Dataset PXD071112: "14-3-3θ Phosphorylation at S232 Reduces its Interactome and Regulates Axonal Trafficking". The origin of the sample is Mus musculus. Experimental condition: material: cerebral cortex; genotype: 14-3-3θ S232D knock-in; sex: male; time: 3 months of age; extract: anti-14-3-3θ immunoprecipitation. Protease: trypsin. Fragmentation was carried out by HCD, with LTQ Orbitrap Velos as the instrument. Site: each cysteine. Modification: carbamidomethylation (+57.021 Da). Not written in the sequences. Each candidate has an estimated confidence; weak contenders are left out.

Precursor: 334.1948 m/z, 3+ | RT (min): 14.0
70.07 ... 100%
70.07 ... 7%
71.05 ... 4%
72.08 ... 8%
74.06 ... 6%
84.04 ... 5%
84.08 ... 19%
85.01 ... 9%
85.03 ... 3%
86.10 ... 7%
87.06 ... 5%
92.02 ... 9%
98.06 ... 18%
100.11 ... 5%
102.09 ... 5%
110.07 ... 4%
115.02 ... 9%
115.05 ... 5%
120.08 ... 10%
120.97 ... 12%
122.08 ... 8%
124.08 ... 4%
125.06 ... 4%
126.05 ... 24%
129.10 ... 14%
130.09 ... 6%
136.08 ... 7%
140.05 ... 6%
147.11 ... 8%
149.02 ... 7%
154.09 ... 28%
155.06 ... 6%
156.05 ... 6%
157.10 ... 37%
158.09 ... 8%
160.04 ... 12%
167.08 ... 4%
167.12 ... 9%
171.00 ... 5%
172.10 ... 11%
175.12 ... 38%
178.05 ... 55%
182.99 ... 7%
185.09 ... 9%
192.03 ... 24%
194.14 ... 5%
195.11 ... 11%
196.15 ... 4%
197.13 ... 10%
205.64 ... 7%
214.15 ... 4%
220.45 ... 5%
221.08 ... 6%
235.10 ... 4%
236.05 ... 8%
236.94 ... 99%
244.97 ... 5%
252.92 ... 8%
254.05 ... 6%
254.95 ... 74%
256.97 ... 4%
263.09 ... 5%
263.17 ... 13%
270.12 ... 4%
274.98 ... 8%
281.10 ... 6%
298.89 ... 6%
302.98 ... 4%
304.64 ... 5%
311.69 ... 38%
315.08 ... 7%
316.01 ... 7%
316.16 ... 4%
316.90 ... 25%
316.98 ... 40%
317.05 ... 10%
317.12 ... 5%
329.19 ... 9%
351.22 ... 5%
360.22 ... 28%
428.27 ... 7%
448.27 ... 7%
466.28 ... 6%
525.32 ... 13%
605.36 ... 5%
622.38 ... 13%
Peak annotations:
  175.12 y1
  428.27 y3
  525.32 y4
  263.17 y4^2
  622.38 y5
  311.69 y5^2
  360.22 y6^2
  185.09 b2
  158.09 y1-NH3
  605.36 y5-NH3
  167.08 b2-H2O
  157.10 a2
  351.22 int. PPR
  448.27 int. PPPR
  70.07 immonium P
Hits:
1. SPPPPPPRR | secure
Mods: none
Chemical formula: C45H73N15O11
Monoisotopic mass: 999.5614 Da
Share of listed intensity explained: 28%
Cleavages seen: 6 of 8
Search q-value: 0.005
Source protein: SRC kinase signaling inhibitor 1 (Srcin1, Q9QWI6)
Position in protein: 1070-1078
Organism: Mus musculus
Neutral mass: 999.563 Da
Stretches of unproven order: S1-P2, P7-R8